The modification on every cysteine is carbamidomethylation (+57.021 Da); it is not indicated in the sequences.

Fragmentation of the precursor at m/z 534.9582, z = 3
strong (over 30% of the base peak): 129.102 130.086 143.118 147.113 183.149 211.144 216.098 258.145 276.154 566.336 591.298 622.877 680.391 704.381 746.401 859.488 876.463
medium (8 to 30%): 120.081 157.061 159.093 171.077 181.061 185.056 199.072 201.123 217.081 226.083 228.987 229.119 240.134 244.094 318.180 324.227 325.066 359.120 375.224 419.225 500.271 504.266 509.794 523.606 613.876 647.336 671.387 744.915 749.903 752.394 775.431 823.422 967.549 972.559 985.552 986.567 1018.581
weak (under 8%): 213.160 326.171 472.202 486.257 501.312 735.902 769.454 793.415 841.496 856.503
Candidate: NEDLLK(me)TALSEVEK (prob. 90%)
Mods: methylation on K6
Molecular formula: C69H119N17O26
Intensity explained: 55%
Cleavages seen: 13 of 13
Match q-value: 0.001
Measured neutral mass: 1601.853 Da
Stretches of unproven order: none
Peak identities: 680.391 is y_12^2, 591.298 is y_5, 147.113 is y_1, 622.877 is y_11^2, 129.102 is y_1-H2O, 216.098 is a_2, 566.336 is y_10^2, 704.381 is y_6, 258.145 is y_2-H2O, 276.154 is y_2, 130.086 is y_1-NH3, 876.463 is y_8, 509.794 is y_9^2, 375.224 is y_3, 244.094 is b_2, 199.072 is SE-H2O internal, 744.915 is y_13^2, 201.123 is LS internal, 229.119 is DL internal, 217.081 is SE internal, 226.083 is b_2-H2O, 504.266 is y_4, 775.431 is y_7, 359.120 is b_3, 671.387 is y_12-H2O^2, 1018.581 is y_9, 613.876 is y_11-H2O^2, 486.257 is y_4-H2O, 735.902 is y_13-H2O^2, 472.202 is b_4

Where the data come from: Sample details: organism: Metallosphaera javensis and Candidatus Micrarchaeota ARM-1; material: whole cells; treatment: co-culture with symbiont ARM-1. The proteins had been digested by trypsin. Which instrument and fragmentation? Orbitrap Exploris 480 and HCD.